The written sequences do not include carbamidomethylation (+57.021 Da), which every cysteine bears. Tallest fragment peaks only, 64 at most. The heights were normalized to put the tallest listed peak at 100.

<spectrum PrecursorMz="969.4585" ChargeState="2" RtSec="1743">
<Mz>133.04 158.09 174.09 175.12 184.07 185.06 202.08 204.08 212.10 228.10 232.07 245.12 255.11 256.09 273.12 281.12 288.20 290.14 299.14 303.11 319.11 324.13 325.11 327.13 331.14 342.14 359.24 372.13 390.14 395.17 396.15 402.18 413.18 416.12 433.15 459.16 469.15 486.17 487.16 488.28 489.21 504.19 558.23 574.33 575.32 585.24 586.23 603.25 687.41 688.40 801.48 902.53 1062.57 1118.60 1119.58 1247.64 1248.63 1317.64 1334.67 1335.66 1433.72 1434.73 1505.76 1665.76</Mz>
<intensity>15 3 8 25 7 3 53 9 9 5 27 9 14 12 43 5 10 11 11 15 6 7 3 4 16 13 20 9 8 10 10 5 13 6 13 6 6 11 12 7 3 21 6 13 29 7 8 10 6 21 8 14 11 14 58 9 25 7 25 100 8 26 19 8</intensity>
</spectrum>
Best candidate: NSACAVSEGCTLLSQ(+0.98)ALR
P(correct): 99%
Calculated mass: 1936.8983 Da
Explained intensity: 77%
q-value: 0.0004
From protein: Talin rod domain-containing protein 1 (TLNRD1, Q9H1K6)
Precursor neutral mass: 1936.902 Da
Order not fixed by the main ion series: N1-S2
Fragment ions: Imm-C(cam) (133.04) | y1-NH3+ (158.09) | a2+ (174.09) | y1+ (175.12) | b2-H2O+ (184.07) | b2-NH3+ (185.06) | b2+ (202.08) | int(AC-CO) (204.08) | int(AC) (232.07) | a3+ (245.12) | b3-H2O+ (255.11) | b3-NH3+ (256.09) | b3+ (273.12) | y2+ (288.20) | int(ACA) (303.11) | int(SAC) (319.11) | int(CAV) (331.14) | y3+ (359.24) | int(SACA) (390.14) | int(ACAV) (402.18) | b4-NH3+ (416.12) | b4+ (433.15) | b5-H2O+ (486.17) | b5-NH3+ (487.16) | y4+ (488.28) | b5+ (504.19) | y5+ (575.32) | b6-H2O+ (585.24) | b6-NH3+ (586.23) | b6+ (603.25) | y6+ (688.40) | y7+ (801.48) | y8+ (902.53) | y9+ (1062.57) | y10+ (1119.58) | y11+ (1248.63) | y12-H2O+ (1317.64) | y12+ (1335.66) | y13+ (1434.73) | y14+ (1505.76)

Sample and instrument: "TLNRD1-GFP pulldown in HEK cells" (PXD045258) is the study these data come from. In terms of species, the sample is from Homo sapiens. Conditions of this sample: strain: HEK293T; material: cell lysate; genotype: transient expression of GFP-TLNRD1; treatment: GFP-TLNRD1 bait; medium: DMEM with 10% fetal bovine serum; extract: GFP-Trap pulldown. Protease for the digest: trypsin. MS instrument: Orbitrap Fusion Lumos | fragmentation: HCD.